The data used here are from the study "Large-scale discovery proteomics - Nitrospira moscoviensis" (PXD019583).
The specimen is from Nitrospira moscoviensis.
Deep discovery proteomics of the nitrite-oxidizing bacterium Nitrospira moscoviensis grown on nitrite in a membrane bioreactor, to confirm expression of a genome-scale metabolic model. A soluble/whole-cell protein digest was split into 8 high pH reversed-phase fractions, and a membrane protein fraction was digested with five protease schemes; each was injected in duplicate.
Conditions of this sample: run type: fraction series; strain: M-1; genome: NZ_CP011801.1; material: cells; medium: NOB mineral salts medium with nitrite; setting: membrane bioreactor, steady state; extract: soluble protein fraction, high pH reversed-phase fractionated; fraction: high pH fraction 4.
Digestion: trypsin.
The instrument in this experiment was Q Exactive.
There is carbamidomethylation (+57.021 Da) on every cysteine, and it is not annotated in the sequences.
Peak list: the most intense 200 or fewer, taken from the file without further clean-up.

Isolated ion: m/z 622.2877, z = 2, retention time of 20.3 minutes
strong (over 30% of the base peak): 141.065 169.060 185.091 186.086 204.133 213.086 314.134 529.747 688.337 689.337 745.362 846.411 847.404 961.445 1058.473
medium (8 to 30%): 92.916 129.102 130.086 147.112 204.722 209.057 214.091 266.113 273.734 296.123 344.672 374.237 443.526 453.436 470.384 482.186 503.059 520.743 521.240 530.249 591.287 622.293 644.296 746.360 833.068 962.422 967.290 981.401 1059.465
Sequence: ANPDTGPGCGLGK - 0.99
Formula: C50H82N16O19S | Matched intensity: 80% | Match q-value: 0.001 | Measured neutral mass: 1242.561 Da
Interpreted peaks: [(129.102, "y1-H2O"), (130.086, "y1-NH3"), (147.112, "y1"), (169.060, "b2-NH3"), (185.091, "int PD-CO"), (186.086, "b2"), (204.133, "y2"), (213.086, "int PD"), (214.091, "int PD iso1"), (266.113, "b3-NH3"), (296.123, "int PDT-H2O"), (314.134, "int PDT"), (344.672, "y7++"), (374.237, "y4"), (482.186, "b5-NH3"), (520.743, "y11-H2O++"), (521.240, "y11-NH3++"), (529.747, "y11++"), (530.249, "y11++ iso1"), (591.287, "y6"), (688.337, "y7"), (689.337, "y7 iso1"), (745.362, "y8"), (746.360, "y8 iso1"), (846.411, "y9"), (961.445, "y10"), (1058.473, "y11")]